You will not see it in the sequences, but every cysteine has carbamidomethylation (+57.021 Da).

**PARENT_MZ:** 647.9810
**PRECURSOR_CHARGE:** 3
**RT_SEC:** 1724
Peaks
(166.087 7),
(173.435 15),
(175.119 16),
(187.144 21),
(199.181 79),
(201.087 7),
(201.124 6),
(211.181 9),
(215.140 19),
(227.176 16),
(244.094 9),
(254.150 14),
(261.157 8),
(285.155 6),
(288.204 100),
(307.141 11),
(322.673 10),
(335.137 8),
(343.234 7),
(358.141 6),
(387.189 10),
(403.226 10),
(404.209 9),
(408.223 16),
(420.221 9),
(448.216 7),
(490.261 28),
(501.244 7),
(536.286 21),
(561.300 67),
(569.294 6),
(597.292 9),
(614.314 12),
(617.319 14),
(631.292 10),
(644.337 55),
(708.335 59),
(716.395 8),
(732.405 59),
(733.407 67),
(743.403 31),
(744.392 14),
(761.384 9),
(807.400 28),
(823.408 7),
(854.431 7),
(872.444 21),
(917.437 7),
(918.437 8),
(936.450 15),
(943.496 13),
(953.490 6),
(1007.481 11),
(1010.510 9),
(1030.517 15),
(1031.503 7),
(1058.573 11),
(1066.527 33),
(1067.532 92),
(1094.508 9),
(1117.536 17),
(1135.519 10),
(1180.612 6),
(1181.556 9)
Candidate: ITGVENFSSAEVM(+15.99)ASDLR [almost certain]
Modified residues: oxidation on M13
Chemical formula: C81H132N22O31S
Explained intensity: 47%
Backbone bonds with an ion: 13 of 17
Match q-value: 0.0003
Protein match: UDP-N-acetylglucosamine 1-carboxyvinyltransferase (murA, Q8RIQ1)
Position in protein: 357-374
Precursor neutral mass: 1940.921 Da
Annotation: 175.119 -> y1; 187.144 -> a2; 215.140 -> b2; 254.150 -> b3-H2O; 288.204 -> y2; 387.189 -> internal TGVE; 403.226 -> y3; 404.209 -> y7^2; 490.261 -> y4; 561.300 -> y5; 597.292 -> b6-NH3; 614.314 -> b6; 644.337 -> y6-CH4SO; 708.335 -> y6; 743.403 -> y7-CH4SO; 761.384 -> b7; 807.400 -> y7; 872.444 -> y8-CH4SO; 917.437 -> b9-H2O; 936.450 -> y8; 1007.481 -> y9; 1030.517 -> y10-CH4SO; 1094.508 -> y10; 1135.519 -> b11; 1181.556 -> y11
Probably co-isolated: IIGGGYPVGAFGGK, charge 2, m/z 646.85; its peaks: 227.176 -> b2; 261.157 -> y3; 408.223 -> y4; 536.286 -> y6; 732.405 -> y8; 1066.527 -> y12

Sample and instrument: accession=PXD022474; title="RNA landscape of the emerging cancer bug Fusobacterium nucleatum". Sample source (organism): Fusobacterium nucleatum subsp. nucleatum ATCC 23726. Sample conditions: strain: ATCC 23726. For digestion, trypsin was used. Spectra were recorded on Orbitrap Fusion using HCD fragmentation.